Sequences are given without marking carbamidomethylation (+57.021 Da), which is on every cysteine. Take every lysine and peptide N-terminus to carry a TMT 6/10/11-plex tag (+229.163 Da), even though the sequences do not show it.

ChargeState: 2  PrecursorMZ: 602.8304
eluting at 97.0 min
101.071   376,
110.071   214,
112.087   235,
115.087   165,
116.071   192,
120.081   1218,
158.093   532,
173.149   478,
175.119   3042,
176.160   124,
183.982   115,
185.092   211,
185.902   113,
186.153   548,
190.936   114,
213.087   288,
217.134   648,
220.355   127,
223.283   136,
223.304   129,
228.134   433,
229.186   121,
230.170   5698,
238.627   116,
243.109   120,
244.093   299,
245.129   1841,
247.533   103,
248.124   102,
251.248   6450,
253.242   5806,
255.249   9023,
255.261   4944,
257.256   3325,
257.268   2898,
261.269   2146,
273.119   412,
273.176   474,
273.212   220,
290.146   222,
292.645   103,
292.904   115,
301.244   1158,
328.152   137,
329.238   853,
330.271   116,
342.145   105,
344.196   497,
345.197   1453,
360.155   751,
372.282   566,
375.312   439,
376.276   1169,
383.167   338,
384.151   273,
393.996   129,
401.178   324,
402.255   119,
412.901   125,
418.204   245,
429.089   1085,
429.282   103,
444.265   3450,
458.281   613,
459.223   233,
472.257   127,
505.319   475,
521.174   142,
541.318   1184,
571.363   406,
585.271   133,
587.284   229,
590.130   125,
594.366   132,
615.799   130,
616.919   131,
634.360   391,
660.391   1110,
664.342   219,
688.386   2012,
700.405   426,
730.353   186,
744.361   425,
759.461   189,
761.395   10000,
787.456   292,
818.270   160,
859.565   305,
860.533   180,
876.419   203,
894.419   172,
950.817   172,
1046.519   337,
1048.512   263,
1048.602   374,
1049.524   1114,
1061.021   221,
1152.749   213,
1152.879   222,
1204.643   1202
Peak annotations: 175.119 y1+ +R; 290.146 y2+ +D; 418.204 y3+ +Q; 664.342 y5+ +FV; 761.395 y6+ +P; 876.419 y7+ +D; 329.238 b1+ +V; 444.265 b2+ +D; 541.318 b3+ +P; 688.386 b4+ +F; 787.456 b5+ +V; 158.093 y1-NH3+; 273.119 y2-NH3+; 401.178 y3-NH3+; 744.361 y6-NH3+; 301.244 a1+; 660.391 a4+; 759.461 a5+; 344.196 PFV internal; 360.155 DPF internal; 459.223 DPFV internal; 472.257 PFVQ internal; 587.284 PFVQD internal; 101.071 Q immonium; 112.087 R-NH3 immonium; 120.081 F immonium; 230.170 tag ion
Candidate sequences:
1) VDPFVQDR | 0.99
Mods: only the fixed ones | Calculated monoisotopic mass: 1203.6451 Da | Bonds covered: 7 of 7 | Protein match: glutaminase (A0A3Q2D8C4) | Species: Cyprinodon variegatus | Neutral mass: 1203.646 Da

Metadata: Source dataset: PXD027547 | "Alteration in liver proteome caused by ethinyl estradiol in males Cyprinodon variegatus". Sample origin: Cyprinodon variegatus. Sample conditions: run type: fraction series; material: liver; sex: male; TMT mix: 5 ethinyl estradiol 100 ng/L pools and 5 solvent control (DMSO) pools; time: 7 days exposure. The digesting enzyme was trypsin. Source instrument: LTQ Orbitrap Elite.